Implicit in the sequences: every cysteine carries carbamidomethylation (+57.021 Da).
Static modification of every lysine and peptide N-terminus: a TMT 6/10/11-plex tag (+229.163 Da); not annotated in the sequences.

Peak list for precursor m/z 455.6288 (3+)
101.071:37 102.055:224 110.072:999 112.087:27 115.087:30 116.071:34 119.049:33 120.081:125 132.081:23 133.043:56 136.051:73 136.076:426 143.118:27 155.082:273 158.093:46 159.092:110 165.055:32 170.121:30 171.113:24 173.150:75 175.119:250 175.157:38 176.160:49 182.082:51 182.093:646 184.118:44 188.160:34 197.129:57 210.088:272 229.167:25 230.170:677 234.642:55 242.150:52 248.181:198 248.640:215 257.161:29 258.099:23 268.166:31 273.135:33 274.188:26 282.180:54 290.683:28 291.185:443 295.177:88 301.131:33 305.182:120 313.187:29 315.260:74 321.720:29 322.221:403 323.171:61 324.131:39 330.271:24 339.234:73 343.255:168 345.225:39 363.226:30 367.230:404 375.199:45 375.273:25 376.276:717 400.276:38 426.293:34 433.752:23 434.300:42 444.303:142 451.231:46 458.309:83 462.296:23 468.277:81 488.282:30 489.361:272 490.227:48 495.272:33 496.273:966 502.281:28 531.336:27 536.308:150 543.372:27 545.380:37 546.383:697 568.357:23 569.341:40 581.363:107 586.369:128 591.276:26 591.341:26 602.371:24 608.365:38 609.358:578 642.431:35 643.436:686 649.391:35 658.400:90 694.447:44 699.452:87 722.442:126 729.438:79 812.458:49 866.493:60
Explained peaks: H immonium = 110.072, b2 = 496.273, y1 = 376.276, y3 = 546.383, y4 = 643.436, intact tag = 230.170, b3 = 609.358, b1 = 367.230, y4++ = 322.221, int PG = 155.082, y2 = 489.361, E immonium = 102.055, b2++ = 248.640, b4 = 722.442, b3++ = 305.182, a3 = 581.363, a2 = 468.277, a1 = 339.234, b1++ = 184.118, a4 = 694.447, int LPG = 268.166, int GL-CO = 143.118, b3-H2O = 591.341, int GL = 171.113
Possible identities:
1. HEILPGLK - almost certain
Chemical formula: C58[13C]8H111N13[15N]2O15 | Precursor mass error: +3.8 ppm | Bond coverage: 7 of 7 | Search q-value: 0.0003 | Protein match: Glutathione peroxidase (gpx3, I3KMJ5) | Location: 25-32 | Protein's organism: Oreochromis niloticus | Observed mass: 1363.865 Da | Order not fixed by the main ion series: none

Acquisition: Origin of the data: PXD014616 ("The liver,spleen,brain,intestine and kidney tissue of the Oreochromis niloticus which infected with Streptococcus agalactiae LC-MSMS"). The origin of the sample is Oreochromis niloticus niloticus. Enzyme used for proteolysis: trypsin. MS2 spectra: HCD, acquired on Q Exactive.